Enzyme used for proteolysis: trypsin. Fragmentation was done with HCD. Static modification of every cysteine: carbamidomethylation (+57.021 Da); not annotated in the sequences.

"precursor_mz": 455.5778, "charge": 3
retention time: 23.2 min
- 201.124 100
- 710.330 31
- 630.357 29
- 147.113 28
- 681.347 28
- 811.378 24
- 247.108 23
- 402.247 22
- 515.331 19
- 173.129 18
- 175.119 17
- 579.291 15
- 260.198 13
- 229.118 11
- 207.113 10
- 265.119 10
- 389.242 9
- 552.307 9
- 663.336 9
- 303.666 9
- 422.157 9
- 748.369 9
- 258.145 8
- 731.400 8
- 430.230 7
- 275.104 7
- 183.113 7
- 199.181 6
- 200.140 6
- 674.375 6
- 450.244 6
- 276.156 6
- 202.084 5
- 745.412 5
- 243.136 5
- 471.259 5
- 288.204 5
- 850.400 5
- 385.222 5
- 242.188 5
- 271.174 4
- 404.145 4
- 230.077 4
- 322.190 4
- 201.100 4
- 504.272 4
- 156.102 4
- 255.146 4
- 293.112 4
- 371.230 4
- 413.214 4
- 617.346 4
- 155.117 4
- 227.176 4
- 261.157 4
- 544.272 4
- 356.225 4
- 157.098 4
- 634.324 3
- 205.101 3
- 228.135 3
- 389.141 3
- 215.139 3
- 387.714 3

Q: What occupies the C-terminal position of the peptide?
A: R, arginine.

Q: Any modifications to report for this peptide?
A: No modification to report.

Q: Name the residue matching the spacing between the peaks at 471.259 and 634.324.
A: Measured gap 163.065 versus residue mass 163.063: a match to tyrosine (Y).

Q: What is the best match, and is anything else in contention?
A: LKNDYTDINLR
ID confidence: secure
Other candidates: -

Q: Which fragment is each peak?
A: {"y1": 175.119, "y2": 288.204, "y3": 402.247, "y4": 515.331, "y5": 630.357, "y6": 731.400, "b2": 242.188, "b3": 356.225, "b4": 471.259, "b5": 634.324, "b7": 850.400, "y2-NH3": 271.174, "y3-NH3": 385.222}

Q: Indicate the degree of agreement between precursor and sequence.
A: m/z calculated: 455.5771. Resulting error: +1.5 ppm.